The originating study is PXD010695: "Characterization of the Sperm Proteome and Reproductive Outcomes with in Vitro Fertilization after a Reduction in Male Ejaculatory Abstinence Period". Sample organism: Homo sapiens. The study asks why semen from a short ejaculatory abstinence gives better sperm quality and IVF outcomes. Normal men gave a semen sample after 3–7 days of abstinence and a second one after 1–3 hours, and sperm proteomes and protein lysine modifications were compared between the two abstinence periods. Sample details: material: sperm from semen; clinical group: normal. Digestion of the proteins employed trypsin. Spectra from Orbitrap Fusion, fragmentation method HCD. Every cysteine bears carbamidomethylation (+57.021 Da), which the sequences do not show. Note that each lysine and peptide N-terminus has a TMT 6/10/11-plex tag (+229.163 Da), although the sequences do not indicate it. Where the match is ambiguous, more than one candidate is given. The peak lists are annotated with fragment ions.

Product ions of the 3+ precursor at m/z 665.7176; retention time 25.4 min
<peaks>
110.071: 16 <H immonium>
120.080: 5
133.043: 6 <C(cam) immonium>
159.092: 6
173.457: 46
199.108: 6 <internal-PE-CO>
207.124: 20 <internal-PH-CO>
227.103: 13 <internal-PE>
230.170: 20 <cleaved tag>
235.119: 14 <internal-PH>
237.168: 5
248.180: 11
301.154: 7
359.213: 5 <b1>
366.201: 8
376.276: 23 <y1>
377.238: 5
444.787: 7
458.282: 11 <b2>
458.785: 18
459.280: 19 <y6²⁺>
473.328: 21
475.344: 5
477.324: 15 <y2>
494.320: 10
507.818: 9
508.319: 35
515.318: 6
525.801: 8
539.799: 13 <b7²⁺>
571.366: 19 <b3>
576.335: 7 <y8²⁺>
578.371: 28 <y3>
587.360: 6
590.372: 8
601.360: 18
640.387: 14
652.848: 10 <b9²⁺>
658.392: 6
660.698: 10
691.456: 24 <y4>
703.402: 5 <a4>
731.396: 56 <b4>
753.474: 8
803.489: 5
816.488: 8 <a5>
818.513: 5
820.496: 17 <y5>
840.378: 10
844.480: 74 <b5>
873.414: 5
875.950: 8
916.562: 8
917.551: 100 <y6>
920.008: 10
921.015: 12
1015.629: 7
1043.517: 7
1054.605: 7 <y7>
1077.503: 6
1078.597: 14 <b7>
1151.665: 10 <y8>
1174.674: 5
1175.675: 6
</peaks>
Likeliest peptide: EVICIPHPELTTK (very strong)
Modified residues: only the fixed ones
Calculated monoisotopic mass: 1994.1276 Da
Mass error: +1.7 ppm
Explained intensity: 60%
Backbone bonds with an ion: 12 of 12
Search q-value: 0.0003
From protein: Enolase 4 (ENO4, A6NNW6)
Residues the ladder does not order: none